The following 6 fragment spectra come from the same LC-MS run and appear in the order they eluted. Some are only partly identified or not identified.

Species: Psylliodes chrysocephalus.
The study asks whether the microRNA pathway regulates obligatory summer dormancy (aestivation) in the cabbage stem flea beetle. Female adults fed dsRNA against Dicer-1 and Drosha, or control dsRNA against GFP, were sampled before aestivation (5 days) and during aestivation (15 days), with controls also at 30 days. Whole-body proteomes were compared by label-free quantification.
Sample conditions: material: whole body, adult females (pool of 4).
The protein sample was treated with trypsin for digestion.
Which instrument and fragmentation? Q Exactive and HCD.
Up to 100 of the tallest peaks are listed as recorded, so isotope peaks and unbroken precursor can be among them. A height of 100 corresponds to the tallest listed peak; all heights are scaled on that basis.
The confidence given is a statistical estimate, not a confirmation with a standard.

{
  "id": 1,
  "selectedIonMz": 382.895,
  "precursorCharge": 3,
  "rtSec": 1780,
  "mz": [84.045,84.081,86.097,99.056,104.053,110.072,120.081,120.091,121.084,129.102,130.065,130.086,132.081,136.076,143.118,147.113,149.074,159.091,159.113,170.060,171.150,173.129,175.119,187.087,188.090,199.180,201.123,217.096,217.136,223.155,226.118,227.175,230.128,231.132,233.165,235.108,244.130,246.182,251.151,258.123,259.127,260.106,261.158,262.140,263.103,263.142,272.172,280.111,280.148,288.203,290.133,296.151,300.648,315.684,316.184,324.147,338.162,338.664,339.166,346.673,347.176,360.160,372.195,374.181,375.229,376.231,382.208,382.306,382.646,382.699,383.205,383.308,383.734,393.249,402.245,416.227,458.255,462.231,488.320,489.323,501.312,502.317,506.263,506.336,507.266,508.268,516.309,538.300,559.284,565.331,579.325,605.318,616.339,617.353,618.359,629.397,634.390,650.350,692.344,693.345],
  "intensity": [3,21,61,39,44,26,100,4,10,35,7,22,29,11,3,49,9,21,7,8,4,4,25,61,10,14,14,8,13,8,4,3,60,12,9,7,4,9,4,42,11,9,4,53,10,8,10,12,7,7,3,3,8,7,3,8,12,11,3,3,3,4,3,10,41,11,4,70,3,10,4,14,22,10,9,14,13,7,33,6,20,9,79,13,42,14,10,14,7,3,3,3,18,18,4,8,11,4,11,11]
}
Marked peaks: y1 +R 175.119, y2 +L 288.203, y3 +S 375.229, y4 +L 488.320, b4 462.231, b5 +P 559.284, b5^2+ 280.148, E-H2O immonium 84.045, K-NH3 immonium 84.081, L/I immonium 86.097, F immonium 120.081, F immonium isotope 121.084, y3 isotope 376.231, y4 isotope 489.323
Ranking: {"FKGEPVLSLR selected as M+1": "tentative"}
Neutral mass: 1145.663 Da (M+1 peak)

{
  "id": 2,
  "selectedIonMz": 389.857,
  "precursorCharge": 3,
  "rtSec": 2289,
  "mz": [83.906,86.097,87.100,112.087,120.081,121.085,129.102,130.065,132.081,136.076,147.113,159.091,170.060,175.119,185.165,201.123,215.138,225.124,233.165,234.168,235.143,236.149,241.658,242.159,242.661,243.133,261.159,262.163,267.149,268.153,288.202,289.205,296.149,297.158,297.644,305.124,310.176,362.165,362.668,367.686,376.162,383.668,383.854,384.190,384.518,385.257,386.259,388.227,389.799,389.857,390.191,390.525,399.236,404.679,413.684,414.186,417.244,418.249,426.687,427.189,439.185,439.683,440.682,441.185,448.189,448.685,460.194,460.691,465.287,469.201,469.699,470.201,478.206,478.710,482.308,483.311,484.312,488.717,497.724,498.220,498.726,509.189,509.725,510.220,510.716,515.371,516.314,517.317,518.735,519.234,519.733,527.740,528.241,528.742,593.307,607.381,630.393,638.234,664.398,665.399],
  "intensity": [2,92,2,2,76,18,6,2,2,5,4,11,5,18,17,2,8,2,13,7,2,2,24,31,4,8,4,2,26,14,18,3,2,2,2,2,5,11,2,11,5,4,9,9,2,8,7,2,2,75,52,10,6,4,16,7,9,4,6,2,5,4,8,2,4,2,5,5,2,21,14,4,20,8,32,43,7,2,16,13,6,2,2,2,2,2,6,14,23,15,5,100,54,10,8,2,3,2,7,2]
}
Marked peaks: y1 +R 175.119, y2 +L 288.202, y3 +E 417.244, y6^2+ +LE(ca)E 413.684, y7^2+ +E 478.206, y8^2+ +V 527.740, y3-H2O 399.236, y6-H2O^2+ 404.679, y7-H2O^2+ 469.201, y8-H2O^2+ 518.735, a2 185.165, parent-H2O^3+ 383.854, parent^3+ 389.857, internal EL-CO 215.138, internal EL-H2O 225.124, internal EL 243.133, internal VELE(ca) 509.189, L/I immonium 86.097, R-NH3 immonium 112.087, L/I immonium isotope 87.100, y2 isotope 289.205, parent-H2O^3+ isotope 384.190, parent^3+ isotope 390.191, parent^3+ 2nd isotope 390.525, y6^2+ isotope 414.186, y3 isotope 418.249, y7-H2O^2+ isotope 469.699, y7-H2O^2+ 2nd isotope 470.201, y7^2+ isotope 478.710, y8-H2O^2+ isotope 519.234, y8-H2O^2+ 2nd isotope 519.733, y8^2+ isotope 528.241, y8^2+ 2nd isotope 528.742
Ranking: {"IVELEEELR with a calcium ion in place of two protons (+37.947 Da) (unlocalised)": "good"}
Neutral mass: 1166.549 Da

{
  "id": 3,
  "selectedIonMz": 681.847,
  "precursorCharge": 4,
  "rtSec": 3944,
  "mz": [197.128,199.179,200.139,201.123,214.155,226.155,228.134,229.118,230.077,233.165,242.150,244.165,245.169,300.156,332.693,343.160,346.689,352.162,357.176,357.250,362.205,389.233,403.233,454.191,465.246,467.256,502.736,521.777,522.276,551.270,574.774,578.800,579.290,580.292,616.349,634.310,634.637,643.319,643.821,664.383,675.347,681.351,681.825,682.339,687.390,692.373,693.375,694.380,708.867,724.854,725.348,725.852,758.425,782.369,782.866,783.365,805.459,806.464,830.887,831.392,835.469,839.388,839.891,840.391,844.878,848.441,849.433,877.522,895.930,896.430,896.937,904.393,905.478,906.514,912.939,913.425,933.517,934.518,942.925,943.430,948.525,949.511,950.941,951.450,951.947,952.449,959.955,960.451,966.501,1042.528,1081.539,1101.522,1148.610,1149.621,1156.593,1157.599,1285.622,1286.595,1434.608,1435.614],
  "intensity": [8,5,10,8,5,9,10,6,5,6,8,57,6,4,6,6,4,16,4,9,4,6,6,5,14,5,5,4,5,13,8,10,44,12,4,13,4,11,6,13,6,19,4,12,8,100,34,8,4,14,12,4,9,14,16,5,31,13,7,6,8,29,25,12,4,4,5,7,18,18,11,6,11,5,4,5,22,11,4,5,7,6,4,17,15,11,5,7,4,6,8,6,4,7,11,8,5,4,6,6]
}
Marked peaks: y2 +PK 244.165, y3 +L 357.250, y5 +MQ 616.349, y6 +A 687.390, y7 +A 758.425, y8 +F 905.478, y9^2+ +H 521.777, y11 +GG 1156.593, y11^2+ 578.800, y12 +E 1285.622, y12^2+ 643.319, y13^2+ +Y 724.854, y14^2+ +D 782.369, y15^2+ +N 839.388, y16^2+ +L 895.930, y17^2+ +Q 959.955, b3 +DVH 352.162, b4 +I 465.246, b5 +N 579.290, b6 +L 692.373, b6^2+ 346.689, b7 +I 805.459, b7^2+ 403.233, b8 +Q 933.517, b8^2+ 467.256, y2-H2O 226.155, y12-H2O^2+ 634.310, y17-H2O^2+ 950.941, y17-NH3^2+ 951.450, b6-NH3 675.347, internal IN-CO 200.139, internal IQ-CO 214.155, internal IN 228.134, internal ND 230.077, internal IQ 242.150, internal LND 343.160, y2 isotope 245.169, y9^2+ isotope 522.276, b5 isotope 580.292, y12^2+ isotope 643.821, b6 isotope 693.375, b6 2nd isotope 694.380, y14^2+ isotope 782.866, y14^2+ 2nd isotope 783.365, b7 isotope 806.464, y15^2+ isotope 839.891, y15^2+ 2nd isotope 840.391, y16^2+ isotope 896.430, y16^2+ 2nd isotope 896.937, b8 isotope 934.518, y17-NH3^2+ isotope 951.947, y17-NH3^2+ 2nd isotope 952.449, y17^2+ isotope 960.451, y11 isotope 1157.599
Ranking: {"DVHINLIQLNDYEGGHFAAMQLPK selected as M+1": "firm"}
Monoisotopic mass: 2722.3537 Da
Neutral mass: 2723.359 Da (M+1 peak)

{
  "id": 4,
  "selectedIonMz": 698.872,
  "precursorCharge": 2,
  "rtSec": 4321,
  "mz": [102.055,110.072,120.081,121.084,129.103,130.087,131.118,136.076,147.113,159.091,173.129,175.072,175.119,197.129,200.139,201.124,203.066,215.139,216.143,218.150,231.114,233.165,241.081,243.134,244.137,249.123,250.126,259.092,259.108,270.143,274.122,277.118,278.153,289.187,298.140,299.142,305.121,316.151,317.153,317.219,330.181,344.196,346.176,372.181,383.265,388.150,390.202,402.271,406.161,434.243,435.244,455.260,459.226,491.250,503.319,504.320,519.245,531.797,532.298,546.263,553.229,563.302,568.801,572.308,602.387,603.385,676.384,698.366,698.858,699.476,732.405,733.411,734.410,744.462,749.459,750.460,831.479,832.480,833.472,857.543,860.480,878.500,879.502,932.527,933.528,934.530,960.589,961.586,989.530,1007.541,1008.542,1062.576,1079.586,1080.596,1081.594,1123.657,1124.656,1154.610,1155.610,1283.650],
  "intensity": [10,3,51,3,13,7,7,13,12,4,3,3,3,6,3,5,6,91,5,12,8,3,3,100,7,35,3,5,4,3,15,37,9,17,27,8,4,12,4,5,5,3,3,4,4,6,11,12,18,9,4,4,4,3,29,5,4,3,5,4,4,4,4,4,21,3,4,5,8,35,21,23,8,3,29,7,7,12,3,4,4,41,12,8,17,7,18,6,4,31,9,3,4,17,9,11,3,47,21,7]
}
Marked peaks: y1 +K 147.113, y2 +M 278.153, y4 +GV 434.243, y7 +GLQ 732.405, y8 +V 831.479, y9 +T 932.527, y10 +F 1079.586, b2 +DS 203.066, b3 +I 316.151, y1-H2O 129.103, y1-NH3 130.087, y10-NH3 1062.576, b3-H2O 298.140, b5-H2O 546.263, a2 175.072, F immonium 120.081, F immonium isotope 121.084, b3-H2O isotope 299.142, b3 isotope 317.153, y4 isotope 435.244, y7 isotope 733.411, y7 2nd isotope 734.410, y8 isotope 832.480, y9 isotope 933.528, y9 2nd isotope 934.530, y10 isotope 1080.596, y10 2nd isotope 1081.594
Ranking: {"DSIFTVGLQGVMK selected as M+2": "firm"}
Monoisotopic mass: 1393.7275 Da
Neutral mass: 1395.729 Da (M+2 peak)

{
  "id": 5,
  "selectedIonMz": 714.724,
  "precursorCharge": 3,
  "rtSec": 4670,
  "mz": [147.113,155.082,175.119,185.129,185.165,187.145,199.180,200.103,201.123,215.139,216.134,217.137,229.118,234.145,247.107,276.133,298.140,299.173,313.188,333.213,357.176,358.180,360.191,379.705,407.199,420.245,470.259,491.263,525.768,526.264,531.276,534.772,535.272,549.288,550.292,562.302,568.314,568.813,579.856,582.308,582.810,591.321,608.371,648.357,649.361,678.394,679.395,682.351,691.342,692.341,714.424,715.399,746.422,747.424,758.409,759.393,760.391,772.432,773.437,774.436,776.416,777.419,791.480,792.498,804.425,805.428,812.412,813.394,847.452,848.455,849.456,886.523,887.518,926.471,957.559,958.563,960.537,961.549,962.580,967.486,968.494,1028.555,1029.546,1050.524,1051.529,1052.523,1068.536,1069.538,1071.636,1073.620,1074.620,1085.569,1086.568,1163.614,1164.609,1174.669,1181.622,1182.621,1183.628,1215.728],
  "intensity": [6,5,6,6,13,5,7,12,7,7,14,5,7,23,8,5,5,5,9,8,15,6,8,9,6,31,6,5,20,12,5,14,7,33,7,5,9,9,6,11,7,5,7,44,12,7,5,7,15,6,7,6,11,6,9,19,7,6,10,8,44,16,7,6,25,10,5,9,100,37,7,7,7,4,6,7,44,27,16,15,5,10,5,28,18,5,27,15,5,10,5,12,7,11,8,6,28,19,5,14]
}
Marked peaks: y1 +K 147.113, y2 +S 234.145, y3 +V 333.213, y4 +S 420.245, y5 +E 549.288, y6 +V 648.357, y7 +Q 776.416, y8 +A 847.452, y9 +I 960.537, y10 +L 1073.620, y11 +T 1174.669, b2 +SK 216.134, b4 +FQ 491.263, b5 +A 562.302, b6 +E 691.342, b7 +I 804.425, b8 +Y 967.486, b9 +T 1068.536, b9^2+ 534.772, b10 +L 1181.622, y5-H2O 531.276, y7-H2O 758.409, y7-NH3 759.393, y7-H2O^2+ 379.705, b9-H2O 1050.524, b9-H2O^2+ 525.768, b10-H2O 1163.614, b10-H2O^2+ 582.308, internal IA 185.129, internal TL-CO 187.145, internal QA 200.103, internal VE-CO 201.123, internal TL 215.139, internal VE 229.118, internal FQ 276.133, internal AQV 299.173, internal IAQ 313.188, internal QVE 357.176, b2 isotope 217.137, internal QVE isotope 358.180, b9-H2O^2+ isotope 526.264, b9^2+ isotope 535.272, y5 isotope 550.292, b10-H2O^2+ isotope 582.810, y6 isotope 649.361, b6 isotope 692.341, y7-NH3 isotope 760.391, y7 isotope 777.419, b7 isotope 805.428, y8 isotope 848.455, y8 2nd isotope 849.456, y9 isotope 961.549, b8 isotope 968.494, b9-H2O isotope 1051.529, b9-H2O 2nd isotope 1052.523, b9 isotope 1069.538, y10 isotope 1074.620, b10-H2O isotope 1164.609, b10 isotope 1182.621, b10 2nd isotope 1183.628
Ranking: {"SKFQAEIYTLIAQVESVSK selected as M+1": "firm"}
Monoisotopic mass: 2140.1416 Da
Neutral mass: 2141.150 Da (M+1 peak)

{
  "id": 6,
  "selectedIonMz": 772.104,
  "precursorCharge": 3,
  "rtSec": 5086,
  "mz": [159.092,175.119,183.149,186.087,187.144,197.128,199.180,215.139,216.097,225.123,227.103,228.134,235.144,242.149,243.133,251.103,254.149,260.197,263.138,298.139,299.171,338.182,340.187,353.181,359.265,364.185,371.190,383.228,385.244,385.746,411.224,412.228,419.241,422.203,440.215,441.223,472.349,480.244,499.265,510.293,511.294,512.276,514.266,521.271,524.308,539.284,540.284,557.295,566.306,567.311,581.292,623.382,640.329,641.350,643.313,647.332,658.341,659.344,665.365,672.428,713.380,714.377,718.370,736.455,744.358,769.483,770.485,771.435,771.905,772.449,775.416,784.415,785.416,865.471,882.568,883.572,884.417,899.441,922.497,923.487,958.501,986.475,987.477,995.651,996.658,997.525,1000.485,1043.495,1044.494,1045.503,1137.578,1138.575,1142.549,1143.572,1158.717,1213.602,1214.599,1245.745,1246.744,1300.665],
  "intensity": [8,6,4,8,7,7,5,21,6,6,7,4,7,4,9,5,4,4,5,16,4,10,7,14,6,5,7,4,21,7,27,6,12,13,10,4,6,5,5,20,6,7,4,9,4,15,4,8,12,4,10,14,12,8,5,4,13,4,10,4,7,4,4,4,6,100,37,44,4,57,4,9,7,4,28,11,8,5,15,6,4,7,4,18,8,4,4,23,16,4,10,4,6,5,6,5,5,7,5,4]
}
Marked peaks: y2 +IK 260.197, y3 +V 359.265, y4 +I 472.349, y6 +AE 672.428, y7 +P 769.483, y7^2+ 385.244, y8 +I 882.568, y9 +L 995.651, y10 +Y 1158.717, y11 +S 1245.745, y11^2+ 623.382, b2 +EI 243.133, b3 +Q 371.190, b5 +SV 557.295, b6 +T 658.341, b9 +PEL 997.525, b2-H2O 225.123, b3-H2O 353.181, b4-H2O 440.215, b5-H2O 539.284, b6-H2O 640.329, b11-H2O 1137.578, a2 215.139, internal QS 216.097, internal PE 227.103, internal IQ 242.149, internal SY 251.103, internal PAE 298.139, internal PEL 340.187, internal SYL 364.185, internal PELA 411.224, internal PAEIV 510.293, y7^2+ isotope 385.746, internal PELA isotope 412.228, b4-H2O isotope 441.223, internal PAEIV isotope 511.294, b5-H2O isotope 540.284, b6 isotope 659.344, y7 isotope 770.485, y8 isotope 883.572, y9 isotope 996.658, b11-H2O isotope 1138.575, y11 isotope 1246.744
Ranking: {"EIQSVTPELASYLIPAEIVIK selected as M+1": "firm"}
Monoisotopic mass: 2312.2879 Da
Neutral mass: 2313.290 Da (M+1 peak)